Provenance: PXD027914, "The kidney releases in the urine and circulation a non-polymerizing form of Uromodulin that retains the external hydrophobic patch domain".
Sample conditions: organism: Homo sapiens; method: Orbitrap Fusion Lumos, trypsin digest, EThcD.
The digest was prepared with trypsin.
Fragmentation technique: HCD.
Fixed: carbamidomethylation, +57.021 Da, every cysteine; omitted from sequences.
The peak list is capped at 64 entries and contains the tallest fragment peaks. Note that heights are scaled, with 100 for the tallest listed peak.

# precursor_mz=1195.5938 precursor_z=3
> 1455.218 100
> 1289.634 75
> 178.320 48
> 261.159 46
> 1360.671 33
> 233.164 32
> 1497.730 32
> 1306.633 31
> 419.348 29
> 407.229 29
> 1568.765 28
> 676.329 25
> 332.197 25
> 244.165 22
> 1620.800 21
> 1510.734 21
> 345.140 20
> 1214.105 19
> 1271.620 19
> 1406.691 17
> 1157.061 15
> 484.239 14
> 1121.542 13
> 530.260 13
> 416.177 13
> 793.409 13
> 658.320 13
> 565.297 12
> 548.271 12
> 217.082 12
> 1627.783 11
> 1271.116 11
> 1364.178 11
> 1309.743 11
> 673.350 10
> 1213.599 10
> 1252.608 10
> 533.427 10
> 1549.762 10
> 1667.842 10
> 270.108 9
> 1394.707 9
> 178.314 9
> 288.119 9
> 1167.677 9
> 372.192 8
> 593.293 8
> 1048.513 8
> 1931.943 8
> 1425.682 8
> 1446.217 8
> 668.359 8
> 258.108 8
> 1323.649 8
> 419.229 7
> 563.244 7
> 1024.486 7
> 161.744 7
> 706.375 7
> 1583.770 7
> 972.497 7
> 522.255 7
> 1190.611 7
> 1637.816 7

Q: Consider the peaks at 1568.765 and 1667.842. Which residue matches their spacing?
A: Taking the difference yields 99.077, in agreement with valine (V), residue mass 99.068.

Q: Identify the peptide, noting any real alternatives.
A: FLASEQPSIADIAFYTYVAHAPEGNVSLADYPK
Assignment confidence: secure

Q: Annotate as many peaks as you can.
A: 244.165 (y2) | 407.229 (y3) | 522.255 (y4) | 593.293 (y5) | 706.375 (y6) | 793.409 (y7) | 1289.634 (y12) | 1360.671 (y13) | 1497.730 (y14) | 1568.765 (y15) | 1667.842 (y16) | 1931.943 (y18) | 1121.542 (y20^2+) | 1157.061 (y21^2+) | 1213.599 (y22^2+) | 1271.116 (y23^2+) | 1306.633 (y24^2+) | 1406.691 (y26^2+) | 1455.218 (y27^2+) | 1583.770 (y29^2+) | 261.159 (b2) | 332.197 (b3) | 419.229 (b4) | 548.271 (b5) | 676.329 (b6) | 1271.620 (y12-H2O) | 1446.217 (y27-H2O^2+) | 1510.734 (y28-NH3^2+) | 530.260 (b5-H2O) | 658.320 (b6-H2O) | 1252.608 (b23-H2O^2+) | 233.164 (a2) | 217.082 (int SE) | 258.108 (int EQ) | 270.108 (int ASE-H2O) | 288.119 (int ASE) | 345.140 (int SEQ) | 416.177 (int ASEQ) | 484.239 (int PSIAD) | 1214.105 (y22^2+ M+1)

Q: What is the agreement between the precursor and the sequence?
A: The computed m/z is 1195.5910; the error is therefore +2.4 ppm.